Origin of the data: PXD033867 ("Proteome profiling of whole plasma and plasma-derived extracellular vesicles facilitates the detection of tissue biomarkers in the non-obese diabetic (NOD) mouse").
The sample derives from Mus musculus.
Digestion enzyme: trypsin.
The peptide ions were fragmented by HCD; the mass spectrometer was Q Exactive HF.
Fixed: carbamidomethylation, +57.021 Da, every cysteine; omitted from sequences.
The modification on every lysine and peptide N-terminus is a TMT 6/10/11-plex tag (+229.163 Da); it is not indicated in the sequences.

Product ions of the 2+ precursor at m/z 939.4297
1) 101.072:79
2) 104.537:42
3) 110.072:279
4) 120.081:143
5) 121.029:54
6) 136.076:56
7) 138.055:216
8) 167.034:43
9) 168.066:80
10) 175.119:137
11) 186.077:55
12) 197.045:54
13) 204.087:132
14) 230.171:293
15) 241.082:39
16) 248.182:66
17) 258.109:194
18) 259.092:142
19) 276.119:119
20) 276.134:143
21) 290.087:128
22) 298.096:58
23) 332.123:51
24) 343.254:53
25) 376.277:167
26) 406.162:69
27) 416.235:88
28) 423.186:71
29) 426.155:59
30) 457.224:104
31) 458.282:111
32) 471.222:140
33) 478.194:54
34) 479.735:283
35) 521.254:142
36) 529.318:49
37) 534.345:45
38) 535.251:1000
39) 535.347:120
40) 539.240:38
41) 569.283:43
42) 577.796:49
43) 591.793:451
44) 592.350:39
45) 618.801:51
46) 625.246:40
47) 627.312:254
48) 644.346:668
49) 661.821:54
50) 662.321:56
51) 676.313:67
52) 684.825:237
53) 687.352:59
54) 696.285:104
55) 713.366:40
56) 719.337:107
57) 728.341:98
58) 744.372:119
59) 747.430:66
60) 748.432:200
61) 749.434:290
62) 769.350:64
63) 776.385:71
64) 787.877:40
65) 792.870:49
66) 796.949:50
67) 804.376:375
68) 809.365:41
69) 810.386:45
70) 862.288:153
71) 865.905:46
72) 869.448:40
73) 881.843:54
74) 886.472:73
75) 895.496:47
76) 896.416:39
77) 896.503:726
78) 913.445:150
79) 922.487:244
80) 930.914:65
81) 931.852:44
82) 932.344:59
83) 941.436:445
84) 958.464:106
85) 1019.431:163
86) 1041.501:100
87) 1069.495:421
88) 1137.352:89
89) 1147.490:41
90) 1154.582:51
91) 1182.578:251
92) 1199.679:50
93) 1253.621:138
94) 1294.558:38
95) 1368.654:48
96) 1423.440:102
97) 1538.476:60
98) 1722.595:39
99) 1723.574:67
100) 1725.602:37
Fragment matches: imm Q (101.072) | imm H (110.072) | imm F (120.081) | intact tag (230.171) | y_2-H2O (258.109) | y_2-NH3 (259.092) | y_2 (276.119) | internal FQ (276.134) | internal CH (298.096) | y_3-NH3 (406.162) | b_2 (416.235) | y_3 (423.186) | internal CHQ (426.155) | internal DSFQ (478.194) | b_3 (529.318) | b_7²⁺ (535.251) | internal CHQL (539.240) | b_8²⁺ (591.793) | b_9-NH3²⁺ (618.801) | y_5 (625.246) | b_9²⁺ (627.312) | b_4 (644.346) | b_10-NH3²⁺ (676.313) | b_10²⁺ (684.825) | y_6 (696.285) | b_11-H2O²⁺ (719.337) | b_11²⁺ (728.341) | a_5 (776.385) | b_12-H2O²⁺ (792.870) | b_5 (804.376) | y_7 (809.365) | b_13²⁺ (865.905) | a_6 (913.445) | p-NH3²⁺ (930.914) | b_6 (941.436) | a_7 (1041.501) | b_7 (1069.495) | a_8 (1154.582) | b_8 (1182.578) | b_9 (1253.621) | b_10 (1368.654)
Top candidate: GELDCHQLADSFQE [firm, 99%]
Calculated monoisotopic mass: 1876.8464 Da
Explained intensity: 55%
Bonds covered: 12 of 13
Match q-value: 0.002
Protein match: Insulin-like growth factor-binding protein 4 (Igfbp4, P47879)
Residues: 241-254
Measured neutral mass: 1876.845 Da